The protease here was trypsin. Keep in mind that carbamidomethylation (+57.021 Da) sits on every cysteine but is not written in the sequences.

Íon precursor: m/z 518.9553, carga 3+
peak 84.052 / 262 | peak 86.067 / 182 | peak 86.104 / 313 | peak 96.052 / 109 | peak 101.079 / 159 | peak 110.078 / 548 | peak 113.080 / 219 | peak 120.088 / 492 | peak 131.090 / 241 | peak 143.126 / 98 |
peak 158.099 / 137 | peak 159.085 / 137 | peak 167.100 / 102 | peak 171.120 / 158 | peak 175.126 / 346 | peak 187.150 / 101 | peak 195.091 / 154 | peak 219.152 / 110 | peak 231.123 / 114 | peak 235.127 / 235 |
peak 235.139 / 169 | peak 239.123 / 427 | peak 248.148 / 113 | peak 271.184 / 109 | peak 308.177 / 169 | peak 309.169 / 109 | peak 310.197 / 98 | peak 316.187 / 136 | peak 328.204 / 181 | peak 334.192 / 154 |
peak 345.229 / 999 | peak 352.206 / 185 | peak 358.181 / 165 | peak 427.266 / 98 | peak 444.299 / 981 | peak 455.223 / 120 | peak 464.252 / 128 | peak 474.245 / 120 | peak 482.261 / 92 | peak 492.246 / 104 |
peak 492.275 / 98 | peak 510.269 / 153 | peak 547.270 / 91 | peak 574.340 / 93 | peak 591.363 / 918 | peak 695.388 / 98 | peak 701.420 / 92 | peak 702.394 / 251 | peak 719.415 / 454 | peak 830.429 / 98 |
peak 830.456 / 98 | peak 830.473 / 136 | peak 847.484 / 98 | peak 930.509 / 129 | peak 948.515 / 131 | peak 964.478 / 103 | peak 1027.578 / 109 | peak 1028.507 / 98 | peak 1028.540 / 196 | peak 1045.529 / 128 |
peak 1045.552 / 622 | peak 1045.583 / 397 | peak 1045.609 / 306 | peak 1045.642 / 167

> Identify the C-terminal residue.
The residue is arginine (R).

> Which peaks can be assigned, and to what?
y3 +GLR	345.23
y4 +V	444.30
y5 +F	591.36
y6 +Q	719.42
y7 +Q	847.48
y8 +T	948.52
y9 +P	1045.58
b5	510.27
b9	964.48
y3-17	328.20
y4-17	427.27
y5-17	574.34
y6-17	702.39
y7-17	830.46
y8-18	930.51
y9-18	1027.58
y9-17	1028.54
b10-18^2+	547.27
int. TLT	316.19

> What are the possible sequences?
GTLTHPTQQFVGLR
Reliability: very high, 99%